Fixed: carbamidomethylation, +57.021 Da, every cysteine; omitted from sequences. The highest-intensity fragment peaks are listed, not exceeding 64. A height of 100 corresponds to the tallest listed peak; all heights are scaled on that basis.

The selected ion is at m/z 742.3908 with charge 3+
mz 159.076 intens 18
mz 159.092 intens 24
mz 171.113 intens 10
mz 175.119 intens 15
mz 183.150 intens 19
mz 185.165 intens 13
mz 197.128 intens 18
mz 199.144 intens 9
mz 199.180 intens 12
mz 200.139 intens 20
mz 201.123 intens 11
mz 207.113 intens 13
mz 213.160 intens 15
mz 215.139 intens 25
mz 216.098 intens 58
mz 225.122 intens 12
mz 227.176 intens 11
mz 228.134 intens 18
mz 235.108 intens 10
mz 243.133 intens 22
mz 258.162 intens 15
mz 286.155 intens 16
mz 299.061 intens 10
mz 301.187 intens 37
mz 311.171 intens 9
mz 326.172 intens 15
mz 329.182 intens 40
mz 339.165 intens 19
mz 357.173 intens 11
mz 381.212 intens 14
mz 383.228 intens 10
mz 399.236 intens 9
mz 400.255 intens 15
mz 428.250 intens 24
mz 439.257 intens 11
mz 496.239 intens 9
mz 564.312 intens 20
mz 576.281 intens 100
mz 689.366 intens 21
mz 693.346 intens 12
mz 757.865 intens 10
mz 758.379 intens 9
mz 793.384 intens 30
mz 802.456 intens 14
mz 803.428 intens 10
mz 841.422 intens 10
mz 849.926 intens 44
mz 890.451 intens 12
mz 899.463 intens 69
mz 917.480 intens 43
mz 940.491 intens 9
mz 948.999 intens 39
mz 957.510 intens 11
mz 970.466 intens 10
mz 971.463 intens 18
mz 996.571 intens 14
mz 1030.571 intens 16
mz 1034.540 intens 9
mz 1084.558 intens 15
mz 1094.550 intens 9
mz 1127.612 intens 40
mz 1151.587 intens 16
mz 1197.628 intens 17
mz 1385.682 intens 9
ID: TGGLVVLAESFGHSVFKDSFK 99%
Chemical formula: C103H157N25O30
Theoretical neutral mass: 2224.1528 Da
Share of listed intensity explained: 40%
Backbone bonds with an ion: 12 of 20
Measured neutral mass: 2224.151 Da
Stretches of unproven order: T1-G2, S10-F11, G12-H13, S14-K17, S19-K21
Ions assigned:
381.212,y3
496.239,y4
957.510,y8
1151.587,y10
1385.682,y12
693.346,y12++
757.865,y13++
793.384,y14++
849.926,y15++
899.463,y16++
948.999,y17++
159.076,b2
216.098,b3
329.182,b4
428.250,b5
841.422,y15-NH3++
890.451,y16-H2O++
311.171,b4-H2O
301.187,a4
400.255,a5
228.134,internal-GGL

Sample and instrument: Digestion of the proteins employed trypsin. Acquisition was done on Q Exactive HF.